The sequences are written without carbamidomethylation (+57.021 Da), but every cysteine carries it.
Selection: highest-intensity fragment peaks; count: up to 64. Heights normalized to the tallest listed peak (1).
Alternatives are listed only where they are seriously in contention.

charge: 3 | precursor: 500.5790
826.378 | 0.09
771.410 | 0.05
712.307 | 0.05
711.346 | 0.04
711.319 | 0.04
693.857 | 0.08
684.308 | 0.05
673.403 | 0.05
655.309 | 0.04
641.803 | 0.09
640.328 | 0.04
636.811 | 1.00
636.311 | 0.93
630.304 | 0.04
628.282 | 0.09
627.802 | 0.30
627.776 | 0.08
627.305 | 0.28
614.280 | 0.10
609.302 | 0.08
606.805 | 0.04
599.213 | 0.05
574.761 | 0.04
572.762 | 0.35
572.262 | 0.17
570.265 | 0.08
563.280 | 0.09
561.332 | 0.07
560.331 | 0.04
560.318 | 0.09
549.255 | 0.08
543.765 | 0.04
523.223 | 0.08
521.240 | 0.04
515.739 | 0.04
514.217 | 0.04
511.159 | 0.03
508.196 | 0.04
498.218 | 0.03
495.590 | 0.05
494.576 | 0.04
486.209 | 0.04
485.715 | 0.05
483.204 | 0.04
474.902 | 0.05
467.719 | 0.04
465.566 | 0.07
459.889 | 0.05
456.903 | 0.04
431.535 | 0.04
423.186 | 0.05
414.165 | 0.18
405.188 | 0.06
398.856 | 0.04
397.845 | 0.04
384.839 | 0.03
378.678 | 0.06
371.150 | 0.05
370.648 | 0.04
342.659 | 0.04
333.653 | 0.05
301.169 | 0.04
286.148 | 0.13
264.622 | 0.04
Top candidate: DIGAIGFDLWQVK and a calcium ion in place of two protons (+37.947 Da), position not fixed by the fragments
Probability correct: 40%
Next best: nothing close
Precursor neutral mass: 1498.715 Da
Ions assigned:
precursor-H2O+++	494.576
y8++	515.739
y4	560.318
y9-H2O++	563.280
y11-H2O++	627.305
y11-NH3++	627.802
y11++	636.311
y11++ M+1	636.811
y5	673.403
y6	826.378

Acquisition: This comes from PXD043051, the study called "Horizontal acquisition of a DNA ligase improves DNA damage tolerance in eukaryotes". The sample derives from Adineta vaga. Recorded for this sample: material: whole animal soluble protein extract. Digest: trypsin. What were the spectra measured on? timsTOF Pro.